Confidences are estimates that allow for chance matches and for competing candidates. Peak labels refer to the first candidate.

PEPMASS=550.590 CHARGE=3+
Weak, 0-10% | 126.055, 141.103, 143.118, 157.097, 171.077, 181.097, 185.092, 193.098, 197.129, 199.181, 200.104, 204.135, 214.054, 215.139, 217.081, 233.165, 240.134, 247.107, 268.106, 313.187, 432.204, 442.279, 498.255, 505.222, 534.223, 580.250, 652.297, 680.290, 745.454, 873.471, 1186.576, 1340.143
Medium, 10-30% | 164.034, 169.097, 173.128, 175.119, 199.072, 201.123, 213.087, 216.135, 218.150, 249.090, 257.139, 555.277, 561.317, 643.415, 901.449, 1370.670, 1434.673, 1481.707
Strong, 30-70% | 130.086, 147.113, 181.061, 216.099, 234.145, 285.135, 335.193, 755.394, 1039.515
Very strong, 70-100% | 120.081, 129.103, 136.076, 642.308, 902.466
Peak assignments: imm. F (120.081), y(1)-H2O (129.103), y(1)-NH3 (130.086), imm. Y (136.076), y(1) (147.113), internal IS-CO (173.128), b(2)-NH3 (199.072), internal IS (201.123), b(2) (216.099), y(2)-H2O (216.135), y(2) (234.145), internal TM(ox) (249.090), internal FH-CO (257.139), internal FH (285.135), y(3) (335.193), internal FHF (432.204), y(4) (498.255), y(5) (555.277), y(6) (642.308), y(7) (755.394), y(8) (902.466), y(9) (1039.515), y(10) (1186.576), y(12)-CH4SO (1370.670), y(12) (1434.673)
Ranked matches:
- SQTM(ox)FHFISGYTSK	0.90
Modified residues: oxidation on M4 | Monoisotopic mass: 1648.7555 Da | Share of listed intensity explained: 72% | Backbone bonds with an ion: 11 of 13 | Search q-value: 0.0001 | Measured neutral mass: 1648.748 Da

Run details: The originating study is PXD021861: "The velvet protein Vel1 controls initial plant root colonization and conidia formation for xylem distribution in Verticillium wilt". The biological source of the sample is Verticillium dahliae JR2. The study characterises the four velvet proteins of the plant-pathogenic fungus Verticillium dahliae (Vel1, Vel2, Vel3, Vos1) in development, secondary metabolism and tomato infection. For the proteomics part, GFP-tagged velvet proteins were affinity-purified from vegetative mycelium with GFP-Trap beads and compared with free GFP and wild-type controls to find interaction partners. Sample details: strain: JR2; material: mycelium; medium: potato dextrose medium; time: 72 h growth; extract: GFP-Trap affinity pull-down. Digest: trypsin. Which instrument? Q Exactive HF. These are deconvoluted peaks, so an ion of higher charge, the precursor included, can appear at its 1+ m/z.